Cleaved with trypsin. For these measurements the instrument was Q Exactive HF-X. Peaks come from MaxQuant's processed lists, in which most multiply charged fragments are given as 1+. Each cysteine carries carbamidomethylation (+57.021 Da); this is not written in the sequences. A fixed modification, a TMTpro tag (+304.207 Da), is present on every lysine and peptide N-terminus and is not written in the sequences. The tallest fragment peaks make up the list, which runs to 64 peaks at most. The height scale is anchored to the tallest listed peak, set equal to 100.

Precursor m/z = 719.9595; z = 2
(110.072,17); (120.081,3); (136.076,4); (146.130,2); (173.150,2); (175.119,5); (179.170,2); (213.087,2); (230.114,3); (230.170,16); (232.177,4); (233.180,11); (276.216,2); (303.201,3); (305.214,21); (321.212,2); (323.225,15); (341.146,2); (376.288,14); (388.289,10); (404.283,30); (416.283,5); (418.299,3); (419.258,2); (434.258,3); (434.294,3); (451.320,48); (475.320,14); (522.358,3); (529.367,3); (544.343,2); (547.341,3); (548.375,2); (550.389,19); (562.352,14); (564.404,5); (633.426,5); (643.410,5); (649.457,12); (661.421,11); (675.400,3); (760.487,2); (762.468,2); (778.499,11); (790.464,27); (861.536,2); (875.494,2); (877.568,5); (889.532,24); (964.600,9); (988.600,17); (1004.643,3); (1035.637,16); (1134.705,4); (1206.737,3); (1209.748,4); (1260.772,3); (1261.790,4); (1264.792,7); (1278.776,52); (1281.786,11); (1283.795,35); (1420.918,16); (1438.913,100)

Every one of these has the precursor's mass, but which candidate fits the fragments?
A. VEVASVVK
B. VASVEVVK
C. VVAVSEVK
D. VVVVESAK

Best fit: B
Number of matched b and y ions: 8 for A, 14 for B, 7 for C and 6 for D.

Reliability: secure, 99%
Matched peaks: [(305.214, "cleaved tag"), (376.288, "a1"), (404.283, "b1"), (434.294, "y1-NH3"), (451.320, "y1"), (475.320, "b2"), (544.343, "b3-H2O"), (550.389, "y2"), (562.352, "b3"), (633.426, "a4"), (643.410, "b4-H2O"), (649.457, "y3"), (661.421, "b4"), (760.487, "y4-H2O"), (762.468, "a5"), (778.499, "y4"), (790.464, "b5"), (861.536, "a6"), (877.568, "y5"), (889.532, "b6"), (964.600, "y6"), (988.600, "b7"), (1035.637, "y7"), (1438.913, "p")]